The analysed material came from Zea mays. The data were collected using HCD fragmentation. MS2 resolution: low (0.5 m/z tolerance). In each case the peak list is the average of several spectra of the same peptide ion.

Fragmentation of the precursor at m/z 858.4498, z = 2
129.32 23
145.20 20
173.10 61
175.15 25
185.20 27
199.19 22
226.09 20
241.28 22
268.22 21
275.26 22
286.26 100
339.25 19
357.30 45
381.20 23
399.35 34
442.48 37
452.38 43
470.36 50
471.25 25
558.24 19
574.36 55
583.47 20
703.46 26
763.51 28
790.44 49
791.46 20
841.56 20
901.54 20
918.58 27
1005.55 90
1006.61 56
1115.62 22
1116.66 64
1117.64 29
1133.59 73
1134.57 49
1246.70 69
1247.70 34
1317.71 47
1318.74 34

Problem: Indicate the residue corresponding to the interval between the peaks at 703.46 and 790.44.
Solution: Taking the difference yields 86.98, in agreement with serine (S), residue mass 87.03.

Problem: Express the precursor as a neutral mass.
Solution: A neutral mass of 1714.885 Da follows from (m/z − 1.00728) × 2.

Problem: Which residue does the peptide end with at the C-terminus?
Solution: Lysine (K).

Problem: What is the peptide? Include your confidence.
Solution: TALLAIQSQSEGGANGAK [0.99]

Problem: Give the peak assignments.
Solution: b3 (286.26) | y11 (1005.55) | y12 (1133.59) | y13 (1246.70) | b2 (173.10) | y11 isotope (1006.61) | y7 (574.36) | b5 (470.36) | y12 isotope (1134.57) | y9 (790.44) | y14 (1317.71) | b5-18 (452.38) | y13 isotope (1247.70) | y14 isotope (1318.74) | b4 (399.35) | y16-18^2 (763.51) | y10 (918.58) | y8 (703.46) | b4-18 (381.20) | y12-18 (1115.62) | y3 (275.26) | b3-18 (268.22) | y9 isotope (791.46) | y10-17 (901.54) | a2 (145.20) | b6 (583.47)